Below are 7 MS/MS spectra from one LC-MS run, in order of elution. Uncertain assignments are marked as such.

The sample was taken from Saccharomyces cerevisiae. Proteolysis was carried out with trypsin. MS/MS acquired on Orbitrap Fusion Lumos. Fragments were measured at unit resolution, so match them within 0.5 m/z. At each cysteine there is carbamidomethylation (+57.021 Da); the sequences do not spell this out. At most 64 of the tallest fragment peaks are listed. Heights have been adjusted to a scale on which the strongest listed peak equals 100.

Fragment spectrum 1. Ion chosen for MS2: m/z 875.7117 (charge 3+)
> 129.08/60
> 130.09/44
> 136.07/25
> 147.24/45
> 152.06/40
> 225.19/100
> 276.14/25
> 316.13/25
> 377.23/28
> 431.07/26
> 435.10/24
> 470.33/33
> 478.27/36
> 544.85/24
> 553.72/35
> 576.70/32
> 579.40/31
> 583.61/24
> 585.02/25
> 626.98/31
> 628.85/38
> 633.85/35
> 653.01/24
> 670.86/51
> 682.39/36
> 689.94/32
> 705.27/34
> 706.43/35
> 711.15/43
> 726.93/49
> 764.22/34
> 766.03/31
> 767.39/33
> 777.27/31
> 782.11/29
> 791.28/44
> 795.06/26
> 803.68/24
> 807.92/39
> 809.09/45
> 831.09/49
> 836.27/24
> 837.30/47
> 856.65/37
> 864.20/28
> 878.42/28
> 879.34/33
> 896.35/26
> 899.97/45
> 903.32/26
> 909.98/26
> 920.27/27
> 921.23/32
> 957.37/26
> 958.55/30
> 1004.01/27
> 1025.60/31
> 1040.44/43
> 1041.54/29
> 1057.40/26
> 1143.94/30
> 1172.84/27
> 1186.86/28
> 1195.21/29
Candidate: HSGTS[Phospho]LENIHQQGDGSEGMTTTEK at M+1 (0.50); alternatively HSGT[Phospho]SLENIHQQGDGSEGMTTTEK at M+1 (0.40); alternatively HS[Phospho]GTSLENIHQQGDGSEGMTTTEK at M+1 (0.05)
The doubt is over which residue is modified.
From protein: Serine/threonine protein kinase KIN1 (KIN1, P13185)
Measured neutral mass: 2624.113 Da (M+1 peak)
Ions assigned (top candidate):
y1-H2O 129.08
y1 147.24
b2 225.19
y2 276.14
y3 377.23
y4 478.27
y5 579.40
y13²⁺ 670.86
y7 767.39
y21³⁺ 782.11
y15²⁺ 803.68
y8-H2O or a8 878.42
y8 896.35
y10 1040.44
y10 M+1 1041.54
y23-H3PO4²⁺ 1195.21

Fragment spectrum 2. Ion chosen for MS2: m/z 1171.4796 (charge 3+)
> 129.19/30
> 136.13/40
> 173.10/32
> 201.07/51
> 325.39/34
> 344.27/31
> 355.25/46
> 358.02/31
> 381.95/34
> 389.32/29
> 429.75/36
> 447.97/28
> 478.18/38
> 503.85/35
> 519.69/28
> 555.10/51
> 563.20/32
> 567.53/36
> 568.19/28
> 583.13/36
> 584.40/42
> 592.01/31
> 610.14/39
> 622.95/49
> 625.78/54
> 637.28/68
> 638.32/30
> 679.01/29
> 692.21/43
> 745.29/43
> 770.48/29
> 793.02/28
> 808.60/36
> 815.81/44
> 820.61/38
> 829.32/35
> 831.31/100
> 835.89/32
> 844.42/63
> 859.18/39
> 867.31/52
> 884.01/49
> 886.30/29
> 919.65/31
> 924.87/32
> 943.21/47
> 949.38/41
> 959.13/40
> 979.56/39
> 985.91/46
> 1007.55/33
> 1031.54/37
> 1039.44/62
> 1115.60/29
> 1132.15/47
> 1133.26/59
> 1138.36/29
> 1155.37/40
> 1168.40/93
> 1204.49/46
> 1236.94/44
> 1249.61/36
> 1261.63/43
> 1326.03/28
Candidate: EVDEHSNENNVATLNNEEDGGS[Phospho]AGEEKDEGDK at M+1 (0.55); alternatively EVDEHSNENNVAT[Phospho]LNNEEDGGSAGEEKDEGDK at M+1 (0.25); alternatively EVDEHS[Phospho]NENNVATLNNEEDGGSAGEEKDEGDK at M+1 (0.05)
The doubt is over which residue is modified.
From protein: ULP1-interacting protein 4 (UIP4, Q08926)
Measured neutral mass: 3511.417 Da (M+1 peak)
Ions assigned (top candidate):
y1-H2O 129.19
a2 201.07
b3 344.27
y4 447.97
y5 563.20
b5 610.14
y7 820.61
y8 949.38
precursor-H3PO4³⁺ 1138.36
b10 1168.40
b23-H3PO4²⁺ 1204.49

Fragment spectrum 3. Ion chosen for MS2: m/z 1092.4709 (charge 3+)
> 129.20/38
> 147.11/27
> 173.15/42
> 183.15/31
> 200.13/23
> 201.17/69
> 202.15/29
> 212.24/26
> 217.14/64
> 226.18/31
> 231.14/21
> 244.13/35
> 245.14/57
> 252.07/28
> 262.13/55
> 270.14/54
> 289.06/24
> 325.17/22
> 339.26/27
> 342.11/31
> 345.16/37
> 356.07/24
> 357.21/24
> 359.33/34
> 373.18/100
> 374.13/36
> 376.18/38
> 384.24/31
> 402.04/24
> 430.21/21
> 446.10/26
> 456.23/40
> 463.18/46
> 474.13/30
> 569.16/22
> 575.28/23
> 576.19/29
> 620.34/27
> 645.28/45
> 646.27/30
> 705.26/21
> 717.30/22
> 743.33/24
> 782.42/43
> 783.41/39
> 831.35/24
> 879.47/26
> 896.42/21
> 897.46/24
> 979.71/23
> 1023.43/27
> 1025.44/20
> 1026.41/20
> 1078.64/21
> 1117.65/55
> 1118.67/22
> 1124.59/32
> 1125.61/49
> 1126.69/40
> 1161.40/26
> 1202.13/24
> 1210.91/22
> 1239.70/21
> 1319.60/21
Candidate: ISSNPFQTENLSSSSENDDVENHS[Phospho]LSNDK at M+1 (0.98)
Modified residues: phosphorylation on S24
Chemical formula: C129H201N38O60P
Calculated mass: 3273.3583 Da
Share of listed intensity explained: 38%
From protein: Sphingoid long chain base kinase 4 (LCB4, Q12246)
Measured neutral mass: 3274.391 Da (M+1 peak)
Ions assigned:
y1-H2O 129.20
y1 147.11
a2 173.15
b2-H2O 183.15
b2 201.17
y2 262.13
b3-H2O 270.14
y3 376.18
b4-H2O 384.24
b4 402.04
y4-NH3 446.10
y4 463.18
y5 576.19
y11-H3PO4²⁺ or y17-H3PO4³⁺ 620.34
y6-H3PO4 645.28
y6 743.33
y7-H3PO4 782.42
y8-H3PO4 896.42
y9-H3PO4 1025.44
y10-H3PO4 1124.59
y22-H3PO4²⁺ 1202.13
y11-H3PO4 1239.70
y11-H2O 1319.60

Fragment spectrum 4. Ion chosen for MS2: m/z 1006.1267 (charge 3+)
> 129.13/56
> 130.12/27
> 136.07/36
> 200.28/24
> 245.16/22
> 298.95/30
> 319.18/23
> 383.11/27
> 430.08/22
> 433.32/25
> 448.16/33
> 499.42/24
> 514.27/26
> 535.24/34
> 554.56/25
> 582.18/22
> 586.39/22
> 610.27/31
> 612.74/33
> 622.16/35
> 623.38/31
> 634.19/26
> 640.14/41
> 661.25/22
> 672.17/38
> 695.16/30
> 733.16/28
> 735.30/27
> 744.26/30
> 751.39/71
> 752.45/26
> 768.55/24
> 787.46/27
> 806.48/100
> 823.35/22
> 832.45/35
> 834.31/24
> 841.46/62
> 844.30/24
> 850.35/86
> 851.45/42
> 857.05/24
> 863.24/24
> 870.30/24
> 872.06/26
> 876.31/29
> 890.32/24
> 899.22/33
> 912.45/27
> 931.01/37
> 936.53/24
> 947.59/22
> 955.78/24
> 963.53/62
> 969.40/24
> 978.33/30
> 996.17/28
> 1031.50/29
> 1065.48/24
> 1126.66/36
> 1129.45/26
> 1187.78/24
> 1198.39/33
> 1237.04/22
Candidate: KVAASETFT[Phospho]ATSEDDQQYIVESSEATK at M+1 (0.40); alternatively KVAASETFTATS[Phospho]EDDQQYIVESSEATK at M+1 (0.20); alternatively KVAASET[Phospho]FTATSEDDQQYIVESSEATK at M+1 (0.20); alternatively KVAASETFTAT[Phospho]SEDDQQYIVESSEATK at M+1 (0.10)
The doubt is over which residue is modified.
From protein: Purine-cytosine permease FCY2 (FCY2, P17064)
Measured neutral mass: 3015.358 Da (M+1 peak)
Ions assigned (top candidate):
y1-H2O 129.13
imm Y 136.07
a2 200.28
y3 319.18
y4 448.16
y5 535.24
b6 586.39
y6 622.16
y7 751.39
y7 M+1 752.45
b15-H3PO4²⁺ 768.55
b16-H3PO4²⁺ 832.45
b8 834.31
y8 850.35
y8 M+1 851.45
b17-H2O²⁺ 936.53
y9 963.53
y10 1126.66

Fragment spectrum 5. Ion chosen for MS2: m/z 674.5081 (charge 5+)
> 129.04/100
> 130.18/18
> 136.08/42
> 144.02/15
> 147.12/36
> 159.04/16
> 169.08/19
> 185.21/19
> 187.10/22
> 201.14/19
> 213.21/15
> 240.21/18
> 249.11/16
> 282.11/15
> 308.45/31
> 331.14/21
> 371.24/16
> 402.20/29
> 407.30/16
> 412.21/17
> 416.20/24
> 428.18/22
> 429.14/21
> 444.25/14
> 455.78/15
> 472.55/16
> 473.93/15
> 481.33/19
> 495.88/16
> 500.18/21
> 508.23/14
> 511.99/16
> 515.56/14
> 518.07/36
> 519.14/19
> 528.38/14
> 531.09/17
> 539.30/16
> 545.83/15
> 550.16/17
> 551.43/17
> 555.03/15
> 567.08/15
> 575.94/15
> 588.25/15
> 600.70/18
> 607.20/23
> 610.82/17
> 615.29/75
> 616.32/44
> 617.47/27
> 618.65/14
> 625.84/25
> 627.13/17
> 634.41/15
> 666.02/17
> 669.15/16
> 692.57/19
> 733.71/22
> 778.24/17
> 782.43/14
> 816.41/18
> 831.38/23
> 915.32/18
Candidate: DTDKFSHLFEGLS[Phospho]DNDDHINDEKPAVNSK at M+1 (0.80)
Measured neutral mass: 3367.504 Da (M+1 peak)
Ions assigned:
y1-H2O 129.04
y1 147.12
y6²⁺ 308.45
y3-NH3 331.14
b7²⁺ 416.20
y5 518.07
y10²⁺ 551.43
b5 607.20
b10²⁺ 610.82
y6 615.29
b7 831.38

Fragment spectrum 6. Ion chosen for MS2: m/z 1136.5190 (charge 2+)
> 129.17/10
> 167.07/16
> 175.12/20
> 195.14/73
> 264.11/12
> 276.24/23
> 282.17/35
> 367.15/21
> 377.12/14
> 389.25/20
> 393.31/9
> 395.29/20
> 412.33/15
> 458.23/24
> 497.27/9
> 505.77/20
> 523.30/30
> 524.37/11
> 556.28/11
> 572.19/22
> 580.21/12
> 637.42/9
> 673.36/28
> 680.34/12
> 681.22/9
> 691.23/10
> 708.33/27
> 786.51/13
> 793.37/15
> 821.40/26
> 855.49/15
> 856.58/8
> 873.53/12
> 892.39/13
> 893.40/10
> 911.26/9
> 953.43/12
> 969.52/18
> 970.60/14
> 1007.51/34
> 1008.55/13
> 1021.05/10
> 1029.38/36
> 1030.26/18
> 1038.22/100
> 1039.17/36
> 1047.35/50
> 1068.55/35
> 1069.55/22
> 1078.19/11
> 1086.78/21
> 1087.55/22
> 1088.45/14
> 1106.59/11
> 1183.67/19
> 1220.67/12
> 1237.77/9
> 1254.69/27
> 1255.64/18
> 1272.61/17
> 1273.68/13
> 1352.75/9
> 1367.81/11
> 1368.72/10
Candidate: HGSLQGGAIADVNS[Phospho]ITNS[Phospho]LTR at M+1 (0.90)
Modified residues: phosphorylation on S14 and phosphorylation on S18
Chemical formula: C87H149N29O38P2
Calculated mass: 2270.0094 Da
Share of listed intensity explained: 45%
From protein: Lysine-specific permease (LYP1, P32487)
Measured neutral mass: 2271.023 Da (M+1 peak)
Ions assigned:
a2 167.07
y1 175.12
b2 195.14
b3-H2O 264.11
y2 276.24
b3 282.17
a4 367.15
b4-H2O 377.12
y3 389.25
b4 395.29
y4-H3PO4 458.23
b5 523.30
b5 M+1 524.37
y4 556.28
b6 580.21
b7 637.42
y6-H3PO4 673.36
a8 680.34
b8 708.33
y7-H3PO4 786.51
a9 793.37
b9 821.40
b10 892.39
y8-H3PO4 953.43
b11 1007.51
b11 M+1 1008.55
b12 1106.59
b13 1220.67
y12-H3PO4 1352.75

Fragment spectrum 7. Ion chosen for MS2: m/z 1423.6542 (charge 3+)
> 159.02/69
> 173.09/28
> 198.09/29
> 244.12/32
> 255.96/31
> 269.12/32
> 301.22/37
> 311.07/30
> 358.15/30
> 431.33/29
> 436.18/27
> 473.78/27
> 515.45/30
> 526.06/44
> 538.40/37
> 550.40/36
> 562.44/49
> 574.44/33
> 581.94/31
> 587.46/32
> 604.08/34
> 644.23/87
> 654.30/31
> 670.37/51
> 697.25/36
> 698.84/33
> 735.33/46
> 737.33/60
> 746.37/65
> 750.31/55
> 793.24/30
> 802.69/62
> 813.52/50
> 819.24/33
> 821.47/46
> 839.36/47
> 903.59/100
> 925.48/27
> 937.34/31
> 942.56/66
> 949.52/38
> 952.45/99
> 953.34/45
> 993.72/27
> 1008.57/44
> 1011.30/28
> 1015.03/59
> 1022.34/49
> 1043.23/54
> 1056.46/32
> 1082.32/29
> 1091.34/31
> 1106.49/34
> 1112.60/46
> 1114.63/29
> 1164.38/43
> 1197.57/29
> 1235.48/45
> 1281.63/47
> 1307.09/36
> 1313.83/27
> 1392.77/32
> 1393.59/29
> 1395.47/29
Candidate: DNTGNLSHIPGEWEAT[Phospho]PATASTDVLSNETTEVIEDGSTTK at M+1 (0.25); alternatively DNTGNLSHIPGEWEATPATASTDVLSNET[Phospho]TEVIEDGSTTK at M+1 (0.10); alternatively DNTGNLSHIPGEWEATPATASTDVLS[Phospho]NETTEVIEDGSTTK at M+1 (0.10)
The doubt is over which residue is modified.
Measured neutral mass: 4267.941 Da (M+1 peak)
Ions assigned (top candidate):
imm W 159.02
y4 436.18
y7 737.33
b8 839.36
y9 949.52
b9 952.45
b9 M+1 953.34
b11 1106.49
b12 1235.48